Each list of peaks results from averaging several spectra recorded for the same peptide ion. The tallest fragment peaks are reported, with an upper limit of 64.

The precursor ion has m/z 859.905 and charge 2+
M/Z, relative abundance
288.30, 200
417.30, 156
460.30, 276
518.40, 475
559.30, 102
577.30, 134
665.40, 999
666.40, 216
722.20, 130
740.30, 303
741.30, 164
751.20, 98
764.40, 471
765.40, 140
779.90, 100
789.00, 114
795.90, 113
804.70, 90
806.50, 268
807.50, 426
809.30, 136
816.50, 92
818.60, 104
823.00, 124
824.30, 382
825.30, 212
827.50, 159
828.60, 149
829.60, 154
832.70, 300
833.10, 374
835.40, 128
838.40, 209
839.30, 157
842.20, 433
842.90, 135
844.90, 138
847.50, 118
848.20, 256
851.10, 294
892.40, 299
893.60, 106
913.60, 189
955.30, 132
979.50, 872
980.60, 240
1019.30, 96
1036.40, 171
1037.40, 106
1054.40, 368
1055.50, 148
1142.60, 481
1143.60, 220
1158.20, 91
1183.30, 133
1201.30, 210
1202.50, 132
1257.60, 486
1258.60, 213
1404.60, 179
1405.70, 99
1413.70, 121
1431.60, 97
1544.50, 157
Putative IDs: {"AAGDFDYSQVFTELR": "99%"}
PTMs: none
Cleavages seen: 12 of 14
Stretches of unproven order: G3-D4, L14-R15
Fragment annotation:
- 665.40: y5+
- 979.50: y8+
- 1257.60: y10+
- 1142.60: y9+
- 518.40: y4+
- 764.40: y6+
- 824.30: y14++
- 1054.40: b10+
- 740.30: b7+
- 892.40: y7+
- 851.10: prec-H2O++
- 980.60: y8+ 13C
- 1143.60: y9+ 13C
- 666.40: y5+ 13C
- 1258.60: y10+ 13C
- 288.30: y2+
- 1404.60: y11+
- 1036.40: b10-H2O+
- 741.30: b7+ 13C
- 417.30: y3+
- 1055.50: b10+ 13C
- 765.40: y6+ 13C
- 809.30: b8-H2O+
- 577.30: b6+
- 955.30: b9+
- 722.20: b7-H2O+
- 789.00: y13++
- 893.60: y7+ 13C
- 559.30: b6-H2O+
- 1405.70: y11+ 13C
- 1431.60: b13+

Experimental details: The analysed material came from Schizosaccharomyces pombe. Method used for fragmentation: CID. Fragment m/z values are accurate only to about 0.5.